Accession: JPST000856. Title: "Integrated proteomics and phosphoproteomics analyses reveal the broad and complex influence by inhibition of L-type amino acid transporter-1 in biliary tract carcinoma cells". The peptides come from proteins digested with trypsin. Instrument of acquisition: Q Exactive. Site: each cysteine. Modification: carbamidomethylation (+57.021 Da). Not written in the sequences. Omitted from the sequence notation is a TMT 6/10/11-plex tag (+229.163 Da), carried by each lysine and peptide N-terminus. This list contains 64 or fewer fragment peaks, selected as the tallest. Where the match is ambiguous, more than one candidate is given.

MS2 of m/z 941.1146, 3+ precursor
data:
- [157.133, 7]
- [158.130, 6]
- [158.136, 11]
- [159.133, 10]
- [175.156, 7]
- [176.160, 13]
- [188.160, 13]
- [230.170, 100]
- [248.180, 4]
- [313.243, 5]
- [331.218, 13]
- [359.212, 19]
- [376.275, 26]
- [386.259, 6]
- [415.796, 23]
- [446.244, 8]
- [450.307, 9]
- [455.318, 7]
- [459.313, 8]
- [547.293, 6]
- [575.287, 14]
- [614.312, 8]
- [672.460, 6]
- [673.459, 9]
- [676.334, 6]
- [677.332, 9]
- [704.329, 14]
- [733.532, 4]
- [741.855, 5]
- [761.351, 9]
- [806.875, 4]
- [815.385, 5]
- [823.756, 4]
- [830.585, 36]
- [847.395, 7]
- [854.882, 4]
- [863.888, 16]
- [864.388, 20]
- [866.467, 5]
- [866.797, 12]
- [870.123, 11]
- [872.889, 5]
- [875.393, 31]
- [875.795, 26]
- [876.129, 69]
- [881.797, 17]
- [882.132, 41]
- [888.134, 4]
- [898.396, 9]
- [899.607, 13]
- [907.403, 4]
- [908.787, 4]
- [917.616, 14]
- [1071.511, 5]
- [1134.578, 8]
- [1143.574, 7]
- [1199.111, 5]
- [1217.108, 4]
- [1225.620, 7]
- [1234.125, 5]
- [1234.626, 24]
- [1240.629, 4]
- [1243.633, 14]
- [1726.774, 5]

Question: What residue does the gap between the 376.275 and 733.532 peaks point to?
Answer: Gap of 357.257 observed, consistent with residue mass 357.258 for lysine (K) with a TMT 6/10/11-plex tag.

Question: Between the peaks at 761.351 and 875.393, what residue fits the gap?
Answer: Spacing 114.042 -> asparagine (N), residue mass 114.043.

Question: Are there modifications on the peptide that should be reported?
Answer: Yes, the peptide carries phosphorylation on S11 and phosphorylation on S15.

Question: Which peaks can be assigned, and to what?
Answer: y1 +K at 376.275, y2 +K at 733.532, y3 +P at 830.585, y3(2+) at 415.796, b1 +E at 359.212, b2 +S at 446.244, b3 +E at 575.287, b4 +E at 704.329, b5 +G at 761.351, b6 +N at 875.393, b8 +PV at 1071.511, b9(2+) +R at 614.312, y4-H3PO4 at 899.607, y4-H3PO4(2+) at 450.307, b11-H3PO4(2+) at 677.332, b12-H3PO4(2+) at 741.855, b14-H3PO4 at 1726.774, b14-H3PO4(2+) at 863.888, a1 at 331.218, a3 at 547.293, a4 at 676.334, a6 at 847.395, tag ion at 230.170, b14-H3PO4(2+)+i at 864.388

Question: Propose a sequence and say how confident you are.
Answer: ESEEGNPVRGS[Phospho]EEDS[Phospho]PKK
Confidence: almost certain, 99%